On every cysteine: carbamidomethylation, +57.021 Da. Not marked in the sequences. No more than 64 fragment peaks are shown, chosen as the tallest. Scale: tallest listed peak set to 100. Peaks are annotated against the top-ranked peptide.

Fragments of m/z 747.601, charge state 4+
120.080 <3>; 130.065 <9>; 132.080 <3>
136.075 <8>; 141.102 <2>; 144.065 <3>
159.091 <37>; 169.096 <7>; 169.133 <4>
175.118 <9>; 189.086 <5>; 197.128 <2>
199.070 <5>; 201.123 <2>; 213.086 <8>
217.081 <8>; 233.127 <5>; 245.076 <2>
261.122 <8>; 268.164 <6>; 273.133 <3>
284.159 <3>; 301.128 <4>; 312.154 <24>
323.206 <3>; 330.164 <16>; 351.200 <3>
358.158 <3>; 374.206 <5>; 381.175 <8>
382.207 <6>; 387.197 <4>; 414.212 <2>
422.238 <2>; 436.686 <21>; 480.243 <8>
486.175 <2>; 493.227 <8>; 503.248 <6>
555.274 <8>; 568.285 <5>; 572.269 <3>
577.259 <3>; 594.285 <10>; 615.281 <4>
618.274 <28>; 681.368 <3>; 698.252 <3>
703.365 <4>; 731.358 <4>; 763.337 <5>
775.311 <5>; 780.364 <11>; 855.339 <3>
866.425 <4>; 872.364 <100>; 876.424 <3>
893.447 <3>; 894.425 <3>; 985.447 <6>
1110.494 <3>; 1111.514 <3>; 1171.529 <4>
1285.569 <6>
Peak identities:
- imm Y, 136.075
- int. PA-CO, 141.102
- imm W, 159.091
- int. PA, 169.096
- y1, 175.118
- a2, 189.086
- b2-H2O, 199.070
- int. PD, 213.086
- b2, 217.081
- int. YP-CO, 233.127
- int. ED, 245.076
- int. YP, 261.122
- int. PAV, 268.164
- int. NW-CO, 273.133
- int. NW, 301.128
- b3-H2O, 312.154
- b3, 330.164
- int. LED, 358.158
- int. LYP, 374.206
- int. PDPA, 381.175
- int. PAVN, 382.207
- y3, 387.197
- int. NWI, 414.212
- y7^2, 436.686
- int. PDPAV, 480.243
- int. PCNN, 486.175
- b4, 493.227
- int. PYLE, 503.248
- int. PAVNW, 568.285
- b5-H2O, 572.269
- y9-H2O^2, 577.259
- int. PDPAVN, 594.285
- y5, 615.281
- int. PYLED, 618.274
- int. PAVNWI, 681.368
- int. PCNNPD, 698.252
- int. PYLEDI, 731.358
- y6, 775.311
- y7-NH3, 855.339
- b7, 866.425
- y7, 872.364
- y8, 985.447
- b9, 1110.494
- y9, 1171.529
- y10, 1285.569
Best candidate: DTLYPYLEDIPDPAVNWIPCNNPDR
Posterior probability: 99%
Chemical formula: C134H195N33O43S | Measured neutral mass: 2986.375 Da

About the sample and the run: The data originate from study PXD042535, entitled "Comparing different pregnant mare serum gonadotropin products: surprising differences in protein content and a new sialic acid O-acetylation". Species: Equus caballus. The study compares the protein composition and the site-specific N-glycosylation of four commercial pregnant mare serum gonadotropin (equine chorionic gonadotropin) products by proteomics. Each product is one run, analysed for protein identification and glycopeptides. The sample: material: pregnant mare serum gonadotropin product; product: company A. Protein digestion was performed with trypsin. Mass spectrometer used: Q Exactive.